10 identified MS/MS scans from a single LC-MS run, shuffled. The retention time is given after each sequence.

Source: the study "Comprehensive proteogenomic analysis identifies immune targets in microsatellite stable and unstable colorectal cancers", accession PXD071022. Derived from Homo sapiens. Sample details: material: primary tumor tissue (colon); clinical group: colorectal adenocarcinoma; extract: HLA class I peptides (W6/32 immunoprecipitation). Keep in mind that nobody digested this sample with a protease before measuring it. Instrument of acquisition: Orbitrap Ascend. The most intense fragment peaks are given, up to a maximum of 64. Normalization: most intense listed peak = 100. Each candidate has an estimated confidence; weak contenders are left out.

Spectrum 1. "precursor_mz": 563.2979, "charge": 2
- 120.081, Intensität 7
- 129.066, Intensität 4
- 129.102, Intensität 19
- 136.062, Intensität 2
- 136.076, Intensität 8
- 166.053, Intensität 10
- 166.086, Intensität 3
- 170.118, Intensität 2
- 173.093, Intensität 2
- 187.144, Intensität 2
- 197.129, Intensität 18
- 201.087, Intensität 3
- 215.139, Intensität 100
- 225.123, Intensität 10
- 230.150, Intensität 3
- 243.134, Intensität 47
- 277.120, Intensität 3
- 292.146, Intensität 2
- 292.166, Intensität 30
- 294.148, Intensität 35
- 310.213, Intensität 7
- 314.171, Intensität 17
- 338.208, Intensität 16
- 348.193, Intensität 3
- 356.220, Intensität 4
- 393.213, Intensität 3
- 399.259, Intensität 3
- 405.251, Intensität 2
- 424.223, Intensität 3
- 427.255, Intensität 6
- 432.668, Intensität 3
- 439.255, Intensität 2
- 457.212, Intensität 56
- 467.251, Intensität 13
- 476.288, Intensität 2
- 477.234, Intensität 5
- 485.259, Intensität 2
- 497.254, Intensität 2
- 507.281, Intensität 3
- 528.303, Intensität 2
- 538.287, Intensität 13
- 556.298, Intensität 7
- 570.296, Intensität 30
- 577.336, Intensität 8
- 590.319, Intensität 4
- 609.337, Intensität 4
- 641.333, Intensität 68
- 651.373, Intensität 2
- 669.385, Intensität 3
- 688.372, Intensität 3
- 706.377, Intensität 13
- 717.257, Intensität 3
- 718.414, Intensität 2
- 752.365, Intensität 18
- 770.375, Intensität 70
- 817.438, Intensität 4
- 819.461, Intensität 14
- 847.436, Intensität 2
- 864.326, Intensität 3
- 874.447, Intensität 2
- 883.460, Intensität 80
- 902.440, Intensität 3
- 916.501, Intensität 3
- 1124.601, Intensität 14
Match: EIIEAIYKM(ox)
Estimated probability: 99%
What each peak is:
m/z 166.053: y1
m/z 294.148: y2
m/z 457.212: y3
m/z 570.296: y4
m/z 641.333: y5
m/z 770.375: y6
m/z 883.460: y7
m/z 243.134: b2
m/z 356.220: b3
m/z 485.259: b4
m/z 556.298: b5
m/z 669.385: b6
m/z 230.150: y2-CH4SO
m/z 277.120: y2-NH3
m/z 393.213: y3-CH4SO
m/z 577.336: y5-CH4SO
m/z 706.377: y6-CH4SO
m/z 752.365: y6-H2O
m/z 819.461: y7-CH4SO
m/z 225.123: b2-H2O
m/z 338.208: b3-H2O
m/z 467.251: b4-H2O
m/z 538.287: b5-H2O
m/z 651.373: b6-H2O
m/z 215.139: a2
m/z 528.303: a5
m/z 173.093: internal EA-CO
m/z 201.087: internal EA
m/z 292.166: internal YK
m/z 314.171: internal IEA
m/z 348.193: internal AIY
m/z 405.251: internal IYK
m/z 427.255: internal IIEA
m/z 476.288: internal AIYK
m/z 477.234: internal EAIY
m/z 136.076: Y immonium
Eluted at 69.0 min

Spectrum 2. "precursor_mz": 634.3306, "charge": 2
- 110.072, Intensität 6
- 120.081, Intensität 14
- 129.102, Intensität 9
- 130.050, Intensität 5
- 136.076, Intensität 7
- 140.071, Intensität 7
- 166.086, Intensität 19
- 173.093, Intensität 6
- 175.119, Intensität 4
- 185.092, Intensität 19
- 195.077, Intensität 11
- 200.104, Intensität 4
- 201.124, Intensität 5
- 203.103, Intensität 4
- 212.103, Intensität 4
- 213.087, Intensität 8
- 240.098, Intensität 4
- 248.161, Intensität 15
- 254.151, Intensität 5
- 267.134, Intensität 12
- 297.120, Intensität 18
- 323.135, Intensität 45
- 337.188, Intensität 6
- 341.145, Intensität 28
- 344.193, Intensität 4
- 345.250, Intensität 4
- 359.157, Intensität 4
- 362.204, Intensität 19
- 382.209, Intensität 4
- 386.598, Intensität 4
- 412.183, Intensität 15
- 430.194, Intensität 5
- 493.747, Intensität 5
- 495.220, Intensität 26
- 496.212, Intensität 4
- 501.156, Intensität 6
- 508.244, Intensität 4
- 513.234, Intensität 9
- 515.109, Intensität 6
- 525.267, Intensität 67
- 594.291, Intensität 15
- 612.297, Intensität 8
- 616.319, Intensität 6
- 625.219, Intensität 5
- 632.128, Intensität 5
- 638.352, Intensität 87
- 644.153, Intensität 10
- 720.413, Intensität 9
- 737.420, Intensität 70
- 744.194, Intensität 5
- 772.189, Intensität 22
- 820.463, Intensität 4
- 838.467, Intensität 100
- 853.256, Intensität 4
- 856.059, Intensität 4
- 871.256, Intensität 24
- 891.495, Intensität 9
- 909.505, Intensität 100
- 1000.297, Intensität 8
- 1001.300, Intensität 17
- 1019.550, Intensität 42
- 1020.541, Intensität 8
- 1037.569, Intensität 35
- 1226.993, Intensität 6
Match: ETQATVIYNTK
Estimated probability: 99%
What each peak is:
m/z 248.161: y2
m/z 362.204: y3
m/z 525.267: y4
m/z 638.352: y5
m/z 737.420: y6
m/z 838.467: y7
m/z 909.505: y8
m/z 1037.569: y9
m/z 359.157: b3
m/z 430.194: b4
m/z 129.102: y1-H2O
m/z 344.193: y3-H2O
m/z 508.244: y4-NH3
m/z 820.463: y7-H2O
m/z 891.495: y8-H2O
m/z 1019.550: y9-H2O
m/z 1020.541: y9-NH3
m/z 213.087: b2-H2O
m/z 341.145: b3-H2O
m/z 412.183: b4-H2O
m/z 513.234: b5-H2O
m/z 612.297: b6-H2O
m/z 203.103: a2
m/z 173.093: internal AT
m/z 200.104: internal QA
m/z 201.124: internal TV
m/z 136.076: Y immonium
Eluted at 38.8 min

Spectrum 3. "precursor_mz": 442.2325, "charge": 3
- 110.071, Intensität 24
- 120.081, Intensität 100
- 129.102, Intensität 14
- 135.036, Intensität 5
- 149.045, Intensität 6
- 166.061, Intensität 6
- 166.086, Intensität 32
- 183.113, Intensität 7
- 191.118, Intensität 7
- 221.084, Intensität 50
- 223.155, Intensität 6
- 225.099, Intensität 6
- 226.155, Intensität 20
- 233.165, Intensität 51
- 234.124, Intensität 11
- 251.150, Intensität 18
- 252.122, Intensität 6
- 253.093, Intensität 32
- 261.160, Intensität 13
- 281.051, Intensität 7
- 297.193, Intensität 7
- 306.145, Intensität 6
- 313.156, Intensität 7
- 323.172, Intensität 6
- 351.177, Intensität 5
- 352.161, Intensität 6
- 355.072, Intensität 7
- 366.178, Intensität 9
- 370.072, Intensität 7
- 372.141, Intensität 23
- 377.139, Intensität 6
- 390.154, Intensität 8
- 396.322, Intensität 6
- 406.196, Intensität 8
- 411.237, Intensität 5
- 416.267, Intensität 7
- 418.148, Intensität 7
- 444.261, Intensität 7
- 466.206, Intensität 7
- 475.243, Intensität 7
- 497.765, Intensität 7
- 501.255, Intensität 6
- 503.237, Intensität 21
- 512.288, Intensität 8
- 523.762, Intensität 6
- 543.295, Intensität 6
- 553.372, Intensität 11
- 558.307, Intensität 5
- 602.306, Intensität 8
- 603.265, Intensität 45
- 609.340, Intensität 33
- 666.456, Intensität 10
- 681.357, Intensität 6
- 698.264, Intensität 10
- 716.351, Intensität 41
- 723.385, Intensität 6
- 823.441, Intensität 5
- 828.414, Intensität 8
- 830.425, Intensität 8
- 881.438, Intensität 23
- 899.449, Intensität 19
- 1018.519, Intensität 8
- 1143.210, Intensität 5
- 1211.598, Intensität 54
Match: IHDHVNPKAFF
Estimated probability: 99%
What each peak is:
m/z 166.086: y1
m/z 313.156: y2
m/z 512.288: y4
m/z 609.340: y5
m/z 723.385: y6
m/z 1211.598: y10
m/z 251.150: b2
m/z 366.178: b3
m/z 503.237: b4
m/z 252.122: b4^2
m/z 602.306: b5
m/z 716.351: b6
m/z 497.765: b9-H2O^2
m/z 223.155: a2
m/z 475.243: a4
m/z 225.099: internal HD-CO
m/z 226.155: internal PK
m/z 253.093: internal HD
m/z 297.193: internal PKA
m/z 351.177: internal HVN
m/z 352.161: internal DHV
m/z 390.154: internal HDH
m/z 411.237: internal NPKA
m/z 444.261: internal PKAF
m/z 466.206: internal DHVN
m/z 110.071: H immonium
m/z 120.081: F immonium
Eluted at 63.4 min

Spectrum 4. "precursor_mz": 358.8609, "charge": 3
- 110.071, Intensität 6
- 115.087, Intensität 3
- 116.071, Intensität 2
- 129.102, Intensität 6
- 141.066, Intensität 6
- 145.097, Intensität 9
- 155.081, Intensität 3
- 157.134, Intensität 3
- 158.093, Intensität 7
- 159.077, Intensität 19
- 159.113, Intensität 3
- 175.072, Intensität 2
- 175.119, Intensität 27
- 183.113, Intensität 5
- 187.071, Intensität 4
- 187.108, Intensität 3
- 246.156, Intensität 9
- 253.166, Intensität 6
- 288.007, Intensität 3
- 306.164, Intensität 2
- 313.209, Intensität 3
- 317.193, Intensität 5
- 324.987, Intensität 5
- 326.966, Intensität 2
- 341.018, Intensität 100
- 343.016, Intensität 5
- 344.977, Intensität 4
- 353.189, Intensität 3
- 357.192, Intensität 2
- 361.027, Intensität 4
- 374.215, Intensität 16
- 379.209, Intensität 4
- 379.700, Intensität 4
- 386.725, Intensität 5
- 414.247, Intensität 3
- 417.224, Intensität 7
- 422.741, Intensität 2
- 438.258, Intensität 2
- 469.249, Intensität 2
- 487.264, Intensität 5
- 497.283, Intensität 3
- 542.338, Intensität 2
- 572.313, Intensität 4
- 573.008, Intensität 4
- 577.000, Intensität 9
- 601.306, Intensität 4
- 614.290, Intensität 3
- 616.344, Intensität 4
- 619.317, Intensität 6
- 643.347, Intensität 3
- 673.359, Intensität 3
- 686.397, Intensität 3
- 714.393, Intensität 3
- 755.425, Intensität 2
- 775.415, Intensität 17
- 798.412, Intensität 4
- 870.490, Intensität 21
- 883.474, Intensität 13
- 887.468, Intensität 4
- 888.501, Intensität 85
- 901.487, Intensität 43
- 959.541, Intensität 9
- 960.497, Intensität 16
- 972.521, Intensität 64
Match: DAIRSGTGAAR
Estimated probability: 99%
What each peak is:
m/z 175.119: y1
m/z 246.156: y2
m/z 317.193: y3
m/z 374.215: y4
m/z 619.317: y7
m/z 775.415: y8
m/z 888.501: y9
m/z 959.541: y10
m/z 187.071: b2
m/z 158.093: y1-NH3
m/z 357.192: y4-NH3
m/z 601.306: y7-H2O
m/z 379.209: y8-H2O^2
m/z 870.490: y9-H2O
m/z 159.077: a2
m/z 414.247: internal IRSG
Eluted at 14.3 min

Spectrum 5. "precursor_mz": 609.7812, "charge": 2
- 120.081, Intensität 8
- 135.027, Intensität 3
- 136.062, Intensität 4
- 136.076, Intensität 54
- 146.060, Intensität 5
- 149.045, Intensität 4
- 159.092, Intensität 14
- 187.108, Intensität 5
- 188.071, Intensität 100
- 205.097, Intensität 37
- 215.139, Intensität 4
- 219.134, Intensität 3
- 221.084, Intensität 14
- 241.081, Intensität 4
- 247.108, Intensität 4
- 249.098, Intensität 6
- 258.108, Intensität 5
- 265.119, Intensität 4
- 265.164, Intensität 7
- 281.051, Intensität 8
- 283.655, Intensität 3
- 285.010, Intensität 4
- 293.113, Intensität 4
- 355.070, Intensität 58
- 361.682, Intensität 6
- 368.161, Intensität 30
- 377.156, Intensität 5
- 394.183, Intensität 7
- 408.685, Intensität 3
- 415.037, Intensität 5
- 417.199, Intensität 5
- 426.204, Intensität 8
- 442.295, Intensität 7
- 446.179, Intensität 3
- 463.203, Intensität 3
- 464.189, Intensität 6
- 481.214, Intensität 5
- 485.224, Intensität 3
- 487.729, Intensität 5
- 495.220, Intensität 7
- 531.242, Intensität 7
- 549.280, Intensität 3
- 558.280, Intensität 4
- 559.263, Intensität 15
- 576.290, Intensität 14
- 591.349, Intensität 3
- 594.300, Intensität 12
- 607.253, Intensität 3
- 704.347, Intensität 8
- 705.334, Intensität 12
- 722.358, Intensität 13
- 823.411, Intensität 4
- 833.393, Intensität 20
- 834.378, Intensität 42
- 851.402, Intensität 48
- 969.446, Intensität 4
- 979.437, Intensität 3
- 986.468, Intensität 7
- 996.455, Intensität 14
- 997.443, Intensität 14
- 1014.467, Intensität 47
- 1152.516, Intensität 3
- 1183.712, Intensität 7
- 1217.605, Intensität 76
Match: QHQSIQEYW
Estimated probability: 99%
What each peak is:
m/z 205.097: y1
m/z 368.161: y2
m/z 394.183: b3
m/z 481.214: b4
m/z 594.300: b5
m/z 722.358: b6
m/z 361.682: b6^2
m/z 851.402: b7
m/z 426.204: b7^2
m/z 1014.467: b8
m/z 607.253: y4-H2O
m/z 249.098: b2-NH3
m/z 377.156: b3-NH3
m/z 463.203: b4-H2O
m/z 464.189: b4-NH3
m/z 576.290: b5-H2O
m/z 704.347: b6-H2O
m/z 705.334: b6-NH3
m/z 833.393: b7-H2O
m/z 834.378: b7-NH3
m/z 417.199: b7-H2O^2
m/z 996.455: b8-H2O
m/z 997.443: b8-NH3
m/z 823.411: a7
m/z 986.468: a8
m/z 258.108: internal QE
m/z 265.119: internal EY-CO
m/z 293.113: internal EY
m/z 136.076: Y immonium
m/z 159.092: W immonium
Eluted at 72.1 min

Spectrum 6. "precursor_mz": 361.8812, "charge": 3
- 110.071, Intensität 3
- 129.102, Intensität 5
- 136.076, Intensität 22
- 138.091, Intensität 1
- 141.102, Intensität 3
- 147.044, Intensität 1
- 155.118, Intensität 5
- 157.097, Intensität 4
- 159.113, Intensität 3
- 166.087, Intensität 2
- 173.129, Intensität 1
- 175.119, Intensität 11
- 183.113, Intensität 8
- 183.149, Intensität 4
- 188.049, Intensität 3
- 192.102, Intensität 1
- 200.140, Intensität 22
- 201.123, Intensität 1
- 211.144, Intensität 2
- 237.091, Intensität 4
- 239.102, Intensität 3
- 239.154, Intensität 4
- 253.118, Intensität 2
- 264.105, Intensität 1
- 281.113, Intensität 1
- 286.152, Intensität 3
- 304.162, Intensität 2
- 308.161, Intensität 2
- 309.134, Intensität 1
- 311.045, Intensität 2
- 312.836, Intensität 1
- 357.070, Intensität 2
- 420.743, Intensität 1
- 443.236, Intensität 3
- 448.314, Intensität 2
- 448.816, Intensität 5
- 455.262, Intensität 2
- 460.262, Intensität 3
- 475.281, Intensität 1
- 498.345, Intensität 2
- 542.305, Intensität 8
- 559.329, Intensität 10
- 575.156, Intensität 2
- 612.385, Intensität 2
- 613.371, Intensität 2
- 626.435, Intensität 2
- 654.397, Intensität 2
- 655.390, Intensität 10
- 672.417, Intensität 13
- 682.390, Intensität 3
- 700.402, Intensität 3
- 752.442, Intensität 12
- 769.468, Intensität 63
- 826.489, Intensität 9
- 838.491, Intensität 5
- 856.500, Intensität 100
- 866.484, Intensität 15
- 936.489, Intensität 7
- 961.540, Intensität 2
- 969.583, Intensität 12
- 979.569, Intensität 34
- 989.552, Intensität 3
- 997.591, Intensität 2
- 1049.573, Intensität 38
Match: NISPLVRER
Estimated probability: 99%
What each peak is:
m/z 175.119: y1
m/z 304.162: y2
m/z 460.262: y3
m/z 559.329: y4
m/z 672.417: y5
m/z 769.468: y6
m/z 856.500: y7
m/z 969.583: y8
m/z 455.262: b8^2
m/z 286.152: y2-H2O
m/z 443.236: y3-NH3
m/z 542.305: y4-NH3
m/z 655.390: y5-NH3
m/z 752.442: y6-NH3
m/z 838.491: y7-H2O
m/z 200.140: a2
m/z 173.129: internal IS-CO
m/z 183.113: internal IS-H2O
m/z 183.149: internal PL-CO
m/z 201.123: internal IS
m/z 211.144: internal PL
Eluted at 38.6 min

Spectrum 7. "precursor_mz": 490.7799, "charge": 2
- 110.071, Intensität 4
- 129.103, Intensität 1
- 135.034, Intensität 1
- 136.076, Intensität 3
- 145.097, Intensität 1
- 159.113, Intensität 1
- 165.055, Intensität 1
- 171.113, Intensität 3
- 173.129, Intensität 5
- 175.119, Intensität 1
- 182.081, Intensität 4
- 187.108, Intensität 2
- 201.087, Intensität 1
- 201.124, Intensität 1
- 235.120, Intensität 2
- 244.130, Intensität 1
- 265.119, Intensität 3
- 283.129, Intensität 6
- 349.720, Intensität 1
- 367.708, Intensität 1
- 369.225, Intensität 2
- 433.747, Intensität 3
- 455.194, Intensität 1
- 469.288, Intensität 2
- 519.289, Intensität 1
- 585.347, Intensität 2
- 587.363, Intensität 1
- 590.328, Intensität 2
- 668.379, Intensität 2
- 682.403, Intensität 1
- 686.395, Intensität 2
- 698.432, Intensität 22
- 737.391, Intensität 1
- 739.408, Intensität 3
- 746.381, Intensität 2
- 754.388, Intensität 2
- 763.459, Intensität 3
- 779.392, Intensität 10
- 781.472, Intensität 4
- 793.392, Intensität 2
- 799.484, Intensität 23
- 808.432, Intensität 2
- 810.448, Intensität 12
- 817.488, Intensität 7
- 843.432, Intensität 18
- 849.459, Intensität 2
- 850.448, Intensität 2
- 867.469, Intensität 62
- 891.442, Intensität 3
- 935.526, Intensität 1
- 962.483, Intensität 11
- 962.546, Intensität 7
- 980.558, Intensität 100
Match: IGAARTKTY
Estimated probability: 99%
What each peak is:
m/z 182.081: y1
m/z 283.129: y2
m/z 668.379: y5
m/z 739.408: y6
m/z 810.448: y7
m/z 867.469: y8
m/z 171.113: b2
m/z 469.288: b5
m/z 698.432: b7
m/z 349.720: b7^2
m/z 799.484: b8
m/z 265.119: y2-H2O
m/z 849.459: y8-H2O
m/z 850.448: y8-NH3
m/z 781.472: b8-H2O
m/z 980.558: precursor
m/z 136.076: Y immonium
Eluted at 17.4 min

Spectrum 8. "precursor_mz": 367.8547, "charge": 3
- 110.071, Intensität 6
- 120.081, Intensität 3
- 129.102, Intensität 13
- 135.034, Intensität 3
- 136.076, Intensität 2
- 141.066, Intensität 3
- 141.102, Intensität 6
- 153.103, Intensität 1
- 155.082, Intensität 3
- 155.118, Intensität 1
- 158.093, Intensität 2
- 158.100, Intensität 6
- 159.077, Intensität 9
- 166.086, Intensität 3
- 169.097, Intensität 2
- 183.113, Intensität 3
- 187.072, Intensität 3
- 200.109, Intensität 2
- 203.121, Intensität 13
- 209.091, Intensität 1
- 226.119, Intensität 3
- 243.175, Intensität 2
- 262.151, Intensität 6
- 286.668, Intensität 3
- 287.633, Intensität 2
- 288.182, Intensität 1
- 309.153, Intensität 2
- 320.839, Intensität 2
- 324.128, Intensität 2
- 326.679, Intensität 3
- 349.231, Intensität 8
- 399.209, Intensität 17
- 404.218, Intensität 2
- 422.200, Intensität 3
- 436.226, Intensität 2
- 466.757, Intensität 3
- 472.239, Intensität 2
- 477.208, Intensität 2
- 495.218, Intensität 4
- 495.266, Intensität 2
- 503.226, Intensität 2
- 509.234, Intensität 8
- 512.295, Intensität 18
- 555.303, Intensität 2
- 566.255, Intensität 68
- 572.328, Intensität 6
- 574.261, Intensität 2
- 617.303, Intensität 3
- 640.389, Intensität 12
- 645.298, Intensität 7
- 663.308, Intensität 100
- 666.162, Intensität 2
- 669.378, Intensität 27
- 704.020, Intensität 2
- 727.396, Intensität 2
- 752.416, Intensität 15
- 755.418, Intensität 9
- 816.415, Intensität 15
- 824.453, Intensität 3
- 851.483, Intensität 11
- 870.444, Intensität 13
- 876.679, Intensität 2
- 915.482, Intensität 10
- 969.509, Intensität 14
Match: DAVM(ox)PPGRSR
Estimated probability: 99%
What each peak is:
m/z 262.151: y2
m/z 572.328: y5
m/z 286.668: y5^2
m/z 669.378: y6
m/z 816.415: y7
m/z 915.482: y8
m/z 187.072: b2
m/z 158.093: y1-NH3
m/z 555.303: y5-NH3
m/z 326.679: y6-NH3^2
m/z 752.416: y7-CH4SO
m/z 851.483: y8-CH4SO
m/z 159.077: a2
Eluted at 17.3 min

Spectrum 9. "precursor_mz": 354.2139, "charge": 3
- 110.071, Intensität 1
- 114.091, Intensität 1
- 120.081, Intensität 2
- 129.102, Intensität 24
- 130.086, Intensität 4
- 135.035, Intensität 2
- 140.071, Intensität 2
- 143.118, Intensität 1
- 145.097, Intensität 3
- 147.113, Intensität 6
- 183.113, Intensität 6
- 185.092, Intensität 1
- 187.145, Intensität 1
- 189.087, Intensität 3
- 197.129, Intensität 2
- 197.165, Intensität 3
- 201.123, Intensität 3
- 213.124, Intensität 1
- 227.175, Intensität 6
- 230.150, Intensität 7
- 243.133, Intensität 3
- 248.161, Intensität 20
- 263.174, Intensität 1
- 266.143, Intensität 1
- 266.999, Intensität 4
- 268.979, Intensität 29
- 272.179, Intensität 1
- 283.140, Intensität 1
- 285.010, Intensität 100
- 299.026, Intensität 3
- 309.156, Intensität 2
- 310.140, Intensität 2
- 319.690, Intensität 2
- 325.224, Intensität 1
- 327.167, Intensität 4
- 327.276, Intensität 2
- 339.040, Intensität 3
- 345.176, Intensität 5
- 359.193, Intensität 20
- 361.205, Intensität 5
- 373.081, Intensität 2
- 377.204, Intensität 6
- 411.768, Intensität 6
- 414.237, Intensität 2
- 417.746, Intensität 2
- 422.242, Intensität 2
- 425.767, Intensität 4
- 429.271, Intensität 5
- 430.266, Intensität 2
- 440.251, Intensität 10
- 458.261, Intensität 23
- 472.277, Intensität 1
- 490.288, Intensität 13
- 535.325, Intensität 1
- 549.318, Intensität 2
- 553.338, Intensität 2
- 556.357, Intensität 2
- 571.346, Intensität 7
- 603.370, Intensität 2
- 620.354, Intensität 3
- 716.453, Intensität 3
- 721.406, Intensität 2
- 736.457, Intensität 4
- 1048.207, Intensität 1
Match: DTKIILETK
Estimated probability: 99%
What each peak is:
m/z 147.113: y1
m/z 248.161: y2
m/z 377.204: y3
m/z 490.288: y4
m/z 603.370: y5
m/z 716.453: y6
m/z 345.176: b3
m/z 458.261: b4
m/z 571.346: b5
m/z 129.102: y1-H2O
m/z 130.086: y1-NH3
m/z 230.150: y2-H2O
m/z 359.193: y3-H2O
m/z 472.277: y4-H2O
m/z 327.167: b3-H2O
m/z 440.251: b4-H2O
m/z 553.338: b5-H2O
m/z 189.087: a2
m/z 430.266: a4
Eluted at 42.2 min

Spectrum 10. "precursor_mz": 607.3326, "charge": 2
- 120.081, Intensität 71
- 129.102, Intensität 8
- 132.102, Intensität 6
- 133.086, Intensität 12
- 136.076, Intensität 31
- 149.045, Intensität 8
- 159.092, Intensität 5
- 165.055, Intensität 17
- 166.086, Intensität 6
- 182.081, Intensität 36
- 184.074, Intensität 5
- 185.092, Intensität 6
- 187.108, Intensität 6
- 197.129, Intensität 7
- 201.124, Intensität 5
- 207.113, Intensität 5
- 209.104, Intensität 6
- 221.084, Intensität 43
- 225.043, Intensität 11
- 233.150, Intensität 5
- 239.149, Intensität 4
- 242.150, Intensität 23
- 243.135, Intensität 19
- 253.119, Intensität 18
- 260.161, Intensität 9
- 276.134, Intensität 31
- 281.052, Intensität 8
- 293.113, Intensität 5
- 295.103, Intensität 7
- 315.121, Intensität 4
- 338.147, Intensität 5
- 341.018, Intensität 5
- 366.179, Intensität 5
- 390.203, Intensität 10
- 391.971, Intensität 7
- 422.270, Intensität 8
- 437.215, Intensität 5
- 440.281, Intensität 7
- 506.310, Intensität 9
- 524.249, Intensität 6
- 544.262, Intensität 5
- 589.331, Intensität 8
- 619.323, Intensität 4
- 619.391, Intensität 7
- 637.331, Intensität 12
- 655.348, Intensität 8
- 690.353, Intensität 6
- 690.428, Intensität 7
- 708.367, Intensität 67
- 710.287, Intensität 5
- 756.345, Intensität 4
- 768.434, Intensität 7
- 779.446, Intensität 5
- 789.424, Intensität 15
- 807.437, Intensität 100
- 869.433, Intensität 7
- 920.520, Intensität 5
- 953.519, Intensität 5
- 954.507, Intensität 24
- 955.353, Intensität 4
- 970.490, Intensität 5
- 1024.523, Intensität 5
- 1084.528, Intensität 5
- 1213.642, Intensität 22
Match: AHEVSLAVFQL
Estimated probability: 99%
What each peak is:
m/z 132.102: y1
m/z 260.161: y2
m/z 209.104: b2
m/z 338.147: b3
m/z 437.215: b4
m/z 524.249: b5
m/z 637.331: b6
m/z 708.367: b7
m/z 807.437: b8
m/z 954.507: b9
m/z 242.150: y2-H2O
m/z 243.135: y2-NH3
m/z 390.203: y3-NH3
m/z 619.323: b6-H2O
m/z 690.353: b7-H2O
m/z 789.424: b8-H2O
m/z 779.446: a8
m/z 187.108: internal VS
m/z 201.124: internal SL
m/z 276.134: internal FQ
m/z 366.179: internal HEV
m/z 120.081: F immonium
Eluted at 109.7 min